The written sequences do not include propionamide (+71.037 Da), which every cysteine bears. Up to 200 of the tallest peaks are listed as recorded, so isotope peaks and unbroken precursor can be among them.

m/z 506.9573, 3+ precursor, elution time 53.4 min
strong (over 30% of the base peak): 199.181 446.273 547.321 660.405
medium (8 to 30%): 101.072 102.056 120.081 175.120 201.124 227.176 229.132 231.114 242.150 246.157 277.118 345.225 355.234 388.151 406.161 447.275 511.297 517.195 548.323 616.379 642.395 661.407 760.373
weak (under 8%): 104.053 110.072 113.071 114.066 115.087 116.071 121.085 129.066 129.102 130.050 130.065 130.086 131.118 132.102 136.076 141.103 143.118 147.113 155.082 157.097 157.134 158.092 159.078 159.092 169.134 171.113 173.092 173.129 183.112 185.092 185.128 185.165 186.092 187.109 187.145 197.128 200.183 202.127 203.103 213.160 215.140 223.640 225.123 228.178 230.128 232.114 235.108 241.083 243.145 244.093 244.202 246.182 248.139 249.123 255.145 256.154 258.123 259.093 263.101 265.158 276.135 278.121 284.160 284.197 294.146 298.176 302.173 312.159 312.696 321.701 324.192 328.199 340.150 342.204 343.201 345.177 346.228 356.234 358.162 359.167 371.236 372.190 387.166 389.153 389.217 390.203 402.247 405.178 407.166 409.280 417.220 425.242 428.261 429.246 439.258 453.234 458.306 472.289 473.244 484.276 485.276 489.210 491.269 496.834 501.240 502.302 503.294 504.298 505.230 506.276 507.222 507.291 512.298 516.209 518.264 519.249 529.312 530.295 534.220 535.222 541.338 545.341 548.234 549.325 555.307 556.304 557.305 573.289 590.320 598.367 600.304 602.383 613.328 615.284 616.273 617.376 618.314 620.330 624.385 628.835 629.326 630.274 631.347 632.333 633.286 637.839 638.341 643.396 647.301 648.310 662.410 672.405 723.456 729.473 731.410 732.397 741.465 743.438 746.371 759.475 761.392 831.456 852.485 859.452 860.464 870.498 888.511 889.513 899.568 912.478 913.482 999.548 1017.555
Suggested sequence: LLQFEEVLTTVAR, probability 0.75; LLQFEEVITTVAR, probability 0.20
Precursor neutral mass: 1517.850 Da
Assignments under the best match:
  175.120 y1
  246.157 y2
  345.225 y3
  446.273 y4
  223.640 y4²⁺
  547.321 y5
  660.405 y6
  759.475 y7
  888.511 y8
  1017.555 y9
  227.176 b2
  355.234 b3
  502.302 b4
  631.347 b5
  859.452 b7
  158.092 y1-NH3
  229.132 y2-NH3
  328.199 y3-NH3
  428.261 y4-H2O
  429.246 y4-NH3
  529.312 y5-H2O
  530.295 y5-NH3
  265.158 y5-H2O²⁺
  642.395 y6-H2O
  321.701 y6-H2O²⁺
  741.465 y7-H2O
  371.236 y7-H2O²⁺
  870.498 y8-H2O
  999.548 y9-H2O
  637.839 y11-H2O²⁺
  485.276 b4-NH3
  613.328 b5-H2O
  199.181 a2
  831.456 a7
  143.118 int. VA-CO
  171.113 int. VA
  173.129 int. TV-CO
  183.112 int. TV-H2O
  185.092 int. TT-H2O
  185.165 int. VL-CO
  187.145 int. LT-CO
  197.128 int. LT-H2O
  201.124 int. TV
  203.103 int. TT
  213.160 int. VL
  215.140 int. LT
  241.083 int. EE-H2O
  242.150 int. LQ
  248.139 int. QF-CO
  249.123 int. FE-CO
  259.093 int. EE
  276.135 int. QF
  277.118 int. FE
  284.160 int. TTV-H2O
  302.173 int. TTV
  324.192 int. EVL-H2O
  340.150 int. EEV-H2O
  342.204 int. EVL
  358.162 int. EEV
  387.166 int. QFE-H2O
  388.151 int. FEE-H2O
  389.217 int. LQF
  405.178 int. QFE
  406.161 int. FEE
  505.230 int. FEEV
  518.264 int. LQFE
  534.220 int. QFEE
  101.072 immonium Q
  102.056 immonium E
  120.081 immonium F
  121.085 immonium F M+1
  200.183 a2 M+1
  202.127 int. TV M+1
  228.178 b2 M+1
  278.121 int. FE M+1
  346.228 y3 M+1
  356.234 b3 M+1
  359.167 int. EEV M+1
  389.153 int. FEE-H2O M+1
  407.166 int. FEE M+1
  447.275 y4 M+1
  535.222 int. QFEE M+1
  548.323 y5 M+1
  549.325 y5 M+2
  638.341 y11-H2O²⁺ M+1
  643.396 y6-H2O M+1
  661.407 y6 M+1
  662.410 y6 M+2
  889.513 y8 M+1

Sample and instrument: enzyme=trypsin. Data were collected on Q Exactive.